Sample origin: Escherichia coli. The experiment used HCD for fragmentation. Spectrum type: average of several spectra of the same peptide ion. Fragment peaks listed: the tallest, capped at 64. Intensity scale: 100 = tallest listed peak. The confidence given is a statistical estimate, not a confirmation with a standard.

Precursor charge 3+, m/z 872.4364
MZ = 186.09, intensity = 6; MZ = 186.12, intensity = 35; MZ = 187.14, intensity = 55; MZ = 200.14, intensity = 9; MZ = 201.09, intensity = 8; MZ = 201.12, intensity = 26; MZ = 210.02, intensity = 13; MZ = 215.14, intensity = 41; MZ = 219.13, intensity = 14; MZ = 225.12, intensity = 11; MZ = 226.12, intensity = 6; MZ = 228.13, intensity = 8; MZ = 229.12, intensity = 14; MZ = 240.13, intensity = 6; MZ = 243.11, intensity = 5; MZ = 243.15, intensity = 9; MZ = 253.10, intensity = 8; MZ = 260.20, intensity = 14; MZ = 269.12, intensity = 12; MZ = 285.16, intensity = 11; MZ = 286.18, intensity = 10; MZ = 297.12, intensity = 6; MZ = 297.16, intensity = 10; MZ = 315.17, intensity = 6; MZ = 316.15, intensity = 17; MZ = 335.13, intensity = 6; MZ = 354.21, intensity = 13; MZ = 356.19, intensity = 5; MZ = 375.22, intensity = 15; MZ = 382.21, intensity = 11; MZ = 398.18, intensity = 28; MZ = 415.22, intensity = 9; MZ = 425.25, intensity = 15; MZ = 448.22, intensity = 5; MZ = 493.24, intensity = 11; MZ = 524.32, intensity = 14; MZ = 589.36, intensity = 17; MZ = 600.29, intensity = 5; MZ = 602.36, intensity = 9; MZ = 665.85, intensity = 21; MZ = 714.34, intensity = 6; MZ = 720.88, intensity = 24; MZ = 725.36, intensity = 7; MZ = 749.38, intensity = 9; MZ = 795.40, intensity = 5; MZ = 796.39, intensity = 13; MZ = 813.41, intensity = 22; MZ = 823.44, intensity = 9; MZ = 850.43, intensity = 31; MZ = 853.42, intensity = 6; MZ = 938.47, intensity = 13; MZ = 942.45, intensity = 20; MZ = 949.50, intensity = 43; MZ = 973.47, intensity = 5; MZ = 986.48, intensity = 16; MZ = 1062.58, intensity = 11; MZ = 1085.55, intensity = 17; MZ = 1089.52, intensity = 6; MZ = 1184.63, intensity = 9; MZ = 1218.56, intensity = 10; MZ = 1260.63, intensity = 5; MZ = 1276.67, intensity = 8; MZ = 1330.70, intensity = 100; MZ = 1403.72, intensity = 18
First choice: TLAEGQNVEFEIQDGQKGPAAVNVT (0.90)
Mods: none | Molecular formula: C112H179N31O41 | Matched intensity: 33% | From protein: Cold shock-like protein CspC (cspC, P0A9Y6) | Location: 43-67 | Order not fixed by the main ion series: T1-L2, G5-Q6, I12-N23, V24-T25
Explained peaks:
187.14	a2
201.12	y2-18
215.14	b2
219.13	y2
226.12	internal GPA
240.13	internal PAA
285.16	internal AVN
286.18	b3
297.16	internal GPAA
315.17	y3-18
316.15	y3-17
354.21	internal KGPA
356.19	internal AAVN
415.22	b4
600.29	b6
714.34	b7
795.40	b8-18
796.39	b8-17
813.41	b8
942.45	b9
1089.52	b10
1218.56	b11